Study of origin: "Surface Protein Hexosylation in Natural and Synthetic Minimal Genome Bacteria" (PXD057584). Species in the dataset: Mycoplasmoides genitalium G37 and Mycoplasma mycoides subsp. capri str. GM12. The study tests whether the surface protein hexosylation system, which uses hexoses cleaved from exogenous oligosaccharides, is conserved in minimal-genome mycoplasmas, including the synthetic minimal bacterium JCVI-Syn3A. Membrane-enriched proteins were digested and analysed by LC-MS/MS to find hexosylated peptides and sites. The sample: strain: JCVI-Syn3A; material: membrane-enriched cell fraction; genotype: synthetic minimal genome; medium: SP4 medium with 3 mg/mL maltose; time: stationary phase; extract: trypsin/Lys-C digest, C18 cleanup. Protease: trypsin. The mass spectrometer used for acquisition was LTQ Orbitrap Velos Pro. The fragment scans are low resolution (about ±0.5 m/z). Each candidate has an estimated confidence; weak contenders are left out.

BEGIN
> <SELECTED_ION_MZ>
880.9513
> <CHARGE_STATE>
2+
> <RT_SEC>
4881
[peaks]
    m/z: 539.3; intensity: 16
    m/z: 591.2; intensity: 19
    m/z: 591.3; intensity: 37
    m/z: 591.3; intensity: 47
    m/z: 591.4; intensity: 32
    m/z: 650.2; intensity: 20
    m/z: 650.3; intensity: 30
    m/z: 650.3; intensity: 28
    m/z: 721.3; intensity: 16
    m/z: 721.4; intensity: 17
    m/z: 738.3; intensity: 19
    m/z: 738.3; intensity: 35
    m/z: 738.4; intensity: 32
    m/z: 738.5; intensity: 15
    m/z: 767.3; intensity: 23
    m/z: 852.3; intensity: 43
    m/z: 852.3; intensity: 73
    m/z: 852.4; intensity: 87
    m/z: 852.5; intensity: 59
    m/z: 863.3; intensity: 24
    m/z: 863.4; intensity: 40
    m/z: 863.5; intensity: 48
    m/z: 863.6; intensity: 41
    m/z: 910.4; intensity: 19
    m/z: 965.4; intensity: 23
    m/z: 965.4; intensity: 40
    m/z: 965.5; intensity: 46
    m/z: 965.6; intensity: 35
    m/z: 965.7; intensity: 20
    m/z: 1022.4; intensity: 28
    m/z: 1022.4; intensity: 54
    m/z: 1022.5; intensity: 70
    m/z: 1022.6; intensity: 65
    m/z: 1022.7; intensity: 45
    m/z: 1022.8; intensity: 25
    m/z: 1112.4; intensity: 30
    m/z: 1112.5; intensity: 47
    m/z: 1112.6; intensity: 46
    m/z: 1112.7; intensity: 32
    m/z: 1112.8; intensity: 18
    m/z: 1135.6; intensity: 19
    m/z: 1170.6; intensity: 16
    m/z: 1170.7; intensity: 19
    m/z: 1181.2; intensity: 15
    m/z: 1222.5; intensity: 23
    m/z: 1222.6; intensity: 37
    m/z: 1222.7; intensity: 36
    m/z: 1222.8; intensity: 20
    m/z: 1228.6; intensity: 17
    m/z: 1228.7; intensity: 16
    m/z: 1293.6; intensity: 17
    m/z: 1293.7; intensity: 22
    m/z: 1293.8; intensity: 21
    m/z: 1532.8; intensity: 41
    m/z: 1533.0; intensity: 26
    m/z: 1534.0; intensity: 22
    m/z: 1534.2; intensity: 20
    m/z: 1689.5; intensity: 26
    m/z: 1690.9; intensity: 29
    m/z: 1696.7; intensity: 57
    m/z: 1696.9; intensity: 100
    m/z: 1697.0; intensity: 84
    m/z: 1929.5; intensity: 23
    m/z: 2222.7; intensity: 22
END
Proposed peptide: PGAELASLGINM[Oxidation]PAFTR
Match probability: 90%
Alternatives: none
Mods: oxidation on M12
Calculated mass: 1759.8927 Da
Precursor error: -2.6 ppm
Bonds covered: 8 of 16
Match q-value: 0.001
Observed mass: 1759.888 Da
Identified fragments:
- 539.3: b6
- 591.3: y5
- 721.3: b8-H2O or y6-NH3
- 738.3: y6
- 852.4: y7
- 965.5: y8
- 1022.5: y9
- 1135.6: y10
- 1170.7: b12
- 1222.6: y11
- 1293.7: y12